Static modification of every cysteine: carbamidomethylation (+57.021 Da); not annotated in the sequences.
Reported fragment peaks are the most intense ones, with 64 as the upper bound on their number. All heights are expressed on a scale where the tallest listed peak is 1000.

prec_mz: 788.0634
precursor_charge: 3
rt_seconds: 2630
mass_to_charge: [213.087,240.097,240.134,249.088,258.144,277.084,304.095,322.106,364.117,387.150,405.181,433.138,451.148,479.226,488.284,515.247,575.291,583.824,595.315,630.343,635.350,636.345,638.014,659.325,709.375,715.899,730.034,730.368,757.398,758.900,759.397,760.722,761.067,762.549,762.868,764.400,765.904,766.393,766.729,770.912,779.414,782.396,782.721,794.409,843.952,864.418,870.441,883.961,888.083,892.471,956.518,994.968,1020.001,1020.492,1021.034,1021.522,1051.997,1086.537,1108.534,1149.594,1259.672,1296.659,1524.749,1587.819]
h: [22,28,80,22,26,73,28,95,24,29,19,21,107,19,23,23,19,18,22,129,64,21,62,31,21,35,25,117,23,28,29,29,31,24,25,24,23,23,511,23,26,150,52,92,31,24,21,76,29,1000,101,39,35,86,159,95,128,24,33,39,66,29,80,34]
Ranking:
1. SSM[Oxidation]EKPVAQEPERIEFGGNIK: 0.99
Mods: oxidation on M3
Elemental formula: C101H164N28O35S
Calculated mass: 2361.1635 Da
Precursor mass error: +2.1 ppm
Share of listed intensity explained: 74%
Ions assigned: [(892.47, "y16^2+"), (766.73, "precursor-CH4SO^3+"), (1021.03, "y18^2+"), (782.40, "precursor-NH3^3+"), (630.34, "y11^2+"), (1052.00, "b19^2+"), (451.15, "b4"), (956.52, "y17^2+"), (322.11, "b3"), (794.41, "y14^2+"), (240.13, "int(EK-H2O)"), (883.96, "y16-NH3^2+"), (277.08, "int(M[Oxidation]E)"), (1259.67, "y11"), (635.35, "y6"), (994.97, "b18^2+"), (1587.82, "y14"), (1108.53, "b20^2+"), (843.95, "y15^2+"), (759.40, "y13^2+ 13C"), (387.15, "b4-CH4SO"), (758.90, "y13^2+"), (304.10, "b3-H2O"), (258.14, "int(EK)"), (364.12, "int(SM[Oxidation]E)"), (764.40, "y7"), (864.42, "b15^2+"), (515.25, "b5-CH4SO"), (488.28, "y5"), (249.09, "int(M[Oxidation]E-CO)"), (433.14, "b4-H2O"), (479.23, "b9-NH3^2+"), (405.18, "int(M[Oxidation]EK)")]

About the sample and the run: Taxonomy: Homo sapiens. Sample details: strain: U2OS; treatment: hydroxyurea; time: 2 h; extract: His10-SUMO-2 conjugate purification (denaturing). Digestion was done with trypsin. The experiment used HCD for fragmentation.